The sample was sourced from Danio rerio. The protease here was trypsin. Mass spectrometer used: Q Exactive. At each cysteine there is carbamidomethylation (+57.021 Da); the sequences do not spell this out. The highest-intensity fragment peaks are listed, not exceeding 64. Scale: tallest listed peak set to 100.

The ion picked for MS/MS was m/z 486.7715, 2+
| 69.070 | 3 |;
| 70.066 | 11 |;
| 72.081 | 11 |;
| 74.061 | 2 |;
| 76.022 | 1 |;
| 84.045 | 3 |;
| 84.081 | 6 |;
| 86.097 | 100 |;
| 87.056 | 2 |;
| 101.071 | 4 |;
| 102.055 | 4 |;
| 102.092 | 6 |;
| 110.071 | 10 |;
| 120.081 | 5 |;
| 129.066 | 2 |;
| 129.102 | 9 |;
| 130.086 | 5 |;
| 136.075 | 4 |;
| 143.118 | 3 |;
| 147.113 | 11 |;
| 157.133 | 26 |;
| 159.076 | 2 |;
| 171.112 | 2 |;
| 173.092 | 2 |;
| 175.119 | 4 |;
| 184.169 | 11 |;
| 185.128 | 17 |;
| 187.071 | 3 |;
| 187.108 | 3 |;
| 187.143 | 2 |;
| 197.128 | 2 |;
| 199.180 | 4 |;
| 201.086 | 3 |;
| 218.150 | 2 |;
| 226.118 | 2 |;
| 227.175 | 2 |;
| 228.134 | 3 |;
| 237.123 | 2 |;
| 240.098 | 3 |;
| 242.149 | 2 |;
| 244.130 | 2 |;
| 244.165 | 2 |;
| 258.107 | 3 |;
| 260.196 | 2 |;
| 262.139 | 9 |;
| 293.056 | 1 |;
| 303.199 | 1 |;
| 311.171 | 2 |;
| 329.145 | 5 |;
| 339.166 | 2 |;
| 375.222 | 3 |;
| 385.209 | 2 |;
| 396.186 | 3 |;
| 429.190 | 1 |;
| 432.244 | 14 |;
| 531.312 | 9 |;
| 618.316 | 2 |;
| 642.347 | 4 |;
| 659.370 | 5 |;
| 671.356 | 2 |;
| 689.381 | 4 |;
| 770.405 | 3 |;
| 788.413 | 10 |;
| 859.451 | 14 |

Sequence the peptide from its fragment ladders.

The precursor at m/z 486.7715 with charge 2+ has a neutral mass of 971.528 Da.

We read the y series from the C-terminus, starting from water plus a proton (19.018):
y1 147.113: +128.095 = K
y2 262.139: +115.026 = D
y3 375.222: +113.083 = L/I
y4 432.244: +57.022 = G
y5 531.312: +99.068 = V
y6 659.370: +128.058 = Q
y7 788.413: +129.043 = E
y8 859.451: +71.038 = A
Spacing between the final y ion and MH+: 113.08 = L/I

The matched peptide is IAEQVGIDK, calculated mass 971.529 Da. Caveat: nothing in these steps tells L from I.

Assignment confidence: near certain, 99%
Peak assignments:
86.10: immonium L/I
157.13: a(2)
185.13: b(2)
432.24: y(4)
859.45: y(8)
72.08: immonium V
147.11: y(1)
788.41: y(7)
262.14: y(2)
129.10: y(1)-H2O
531.31: y(5)
84.08: immonium K-NH3
659.37: y(6)
329.15: int(AEQ)
130.09: y(1)-NH3
642.35: y(6)-NH3
101.07: immonium Q
102.06: immonium E
240.10: int(EQ-H2O)
84.05: immonium E-H2O
201.09: int(AE)
143.12: int(GI-CO)
770.41: y(7)-H2O
258.11: int(EQ)
375.22: y(3)
228.13: int(QV)
173.09: int(AE-CO)
244.13: y(2)-H2O
385.21: int(VGID)
171.11: int(GI)